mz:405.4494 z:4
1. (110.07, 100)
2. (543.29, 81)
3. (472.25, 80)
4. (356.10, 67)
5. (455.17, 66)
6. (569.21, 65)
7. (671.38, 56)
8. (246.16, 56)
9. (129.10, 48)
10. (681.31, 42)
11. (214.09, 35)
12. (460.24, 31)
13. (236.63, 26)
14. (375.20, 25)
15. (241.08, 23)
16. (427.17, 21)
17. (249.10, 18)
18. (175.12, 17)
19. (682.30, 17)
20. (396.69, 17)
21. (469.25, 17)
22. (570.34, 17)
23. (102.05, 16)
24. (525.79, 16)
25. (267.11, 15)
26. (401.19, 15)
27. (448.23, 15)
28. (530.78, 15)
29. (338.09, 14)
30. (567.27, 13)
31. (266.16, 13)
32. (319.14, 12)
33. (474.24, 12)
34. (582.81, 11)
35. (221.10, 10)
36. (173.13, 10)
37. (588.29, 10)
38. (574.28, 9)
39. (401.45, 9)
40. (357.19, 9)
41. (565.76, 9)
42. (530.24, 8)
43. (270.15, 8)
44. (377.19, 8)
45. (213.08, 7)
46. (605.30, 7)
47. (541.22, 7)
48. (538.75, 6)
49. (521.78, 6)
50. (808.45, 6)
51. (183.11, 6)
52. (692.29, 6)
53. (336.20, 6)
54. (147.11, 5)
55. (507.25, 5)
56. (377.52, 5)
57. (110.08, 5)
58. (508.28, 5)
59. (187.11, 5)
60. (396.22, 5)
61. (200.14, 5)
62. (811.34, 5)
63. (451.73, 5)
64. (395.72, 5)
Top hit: HCDVNIEHKAPEAR - 99%
Explained intensity: 74%
Bonds covered: 12 of 13
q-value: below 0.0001
Protein match: Iron-sulfur cluster carrier protein (Amuc_2037, B2UP76)
Species: Akkermansia muciniphila
Precursor neutral mass: 1617.768 Da
Peak assignments: y1+ 175.12; y2+ 246.16; y3+ 375.20; y4+ 472.25; y4++ 236.63; y5+ 543.29; y6+ 671.38; y6++ 336.20; y7+ 808.45; y7+++ 270.15; y8++ 469.25; y9++ 525.79; y10++ 582.81; y12+++ 460.24; b2+ 241.08; b3+ 356.10; b4+ 455.17; b5+ 569.21; b6+ 682.30; b7+ 811.34; b9++ 538.75; y3-H2O+ 357.19; y7-H2O++ 395.72; y7-NH3++ 396.22; b3-H2O+ 338.09; b9-NH3++ 530.24; b10-NH3++ 565.76; a2+ 213.08; a4+ 427.17; a5+ 541.22; p-NH3++++ 401.19; internal KA 200.14; internal EH-H2O 249.10; internal HK 266.16; internal EH 267.11; Imm-E 102.05; Imm-H 110.07; p-NH3++++ isotope 401.45

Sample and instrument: This one is from Akkermansia muciniphila ATCC BAA-835. The digest was prepared with trypsin. Setup: Orbitrap Exploris 480, HCD.